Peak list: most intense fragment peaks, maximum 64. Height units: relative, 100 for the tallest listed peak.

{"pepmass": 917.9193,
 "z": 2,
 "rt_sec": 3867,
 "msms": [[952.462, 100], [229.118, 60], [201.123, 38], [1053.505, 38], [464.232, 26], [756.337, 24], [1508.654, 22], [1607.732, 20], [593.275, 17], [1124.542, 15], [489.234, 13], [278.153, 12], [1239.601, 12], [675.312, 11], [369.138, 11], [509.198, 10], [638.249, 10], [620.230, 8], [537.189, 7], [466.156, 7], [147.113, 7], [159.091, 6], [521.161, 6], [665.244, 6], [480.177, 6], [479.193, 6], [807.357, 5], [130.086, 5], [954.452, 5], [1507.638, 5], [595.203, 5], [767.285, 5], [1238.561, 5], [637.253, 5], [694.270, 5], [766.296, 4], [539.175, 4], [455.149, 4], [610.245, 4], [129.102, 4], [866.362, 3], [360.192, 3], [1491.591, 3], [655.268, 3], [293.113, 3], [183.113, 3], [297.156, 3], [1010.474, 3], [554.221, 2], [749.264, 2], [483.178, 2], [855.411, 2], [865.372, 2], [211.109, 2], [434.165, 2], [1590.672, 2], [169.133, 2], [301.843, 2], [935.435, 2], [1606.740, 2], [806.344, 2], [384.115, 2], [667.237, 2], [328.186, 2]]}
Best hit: VEVNGDN[Ammonia-loss]ATPVYEWMK
Confidence in the match: low, 40%
Also possible: VEVN[Ammonia-loss]GDNATPVYEWMK - very low, 35%; anything else - very low, 25%
Peaks accounted for for the leading candidate: 952.462 y7; 229.118 b2; 201.123 a2; 1053.505 y8; 464.232 y3; 756.337 y5; 593.275 y4; 1124.542 y9; 489.234 int(PVYE); 278.153 y2; 675.312 int(PVYEW); 147.113 y1; 159.091 imm. W; 479.193 int(YEW); 130.086 y1-NH3; 1507.638 y13; 694.270 b7-NH3; 129.102 y1-H2O; 866.362 b9-NH3; 360.192 int(PVY); 293.113 int(YE); 855.411 y6; 865.372 b9-H2O; 211.109 b2-H2O; 935.435 y7-NH3; 384.115 int(NGDN[Ammonia-loss]); 328.186 b3

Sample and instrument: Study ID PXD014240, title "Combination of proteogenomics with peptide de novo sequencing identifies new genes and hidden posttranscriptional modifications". The material is from Sordaria macrospora. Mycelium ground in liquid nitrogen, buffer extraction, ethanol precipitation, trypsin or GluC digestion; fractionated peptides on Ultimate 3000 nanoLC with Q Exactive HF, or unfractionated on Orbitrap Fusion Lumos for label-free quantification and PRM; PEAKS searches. The sample: strain: R19027 (wild type); genotype: wild type; genome: PRJNA391581; material: mycelium; time: 7 days; medium: BMM liquid medium; method: trypsin digestion, pH 8. Proteolysis was carried out with trypsin.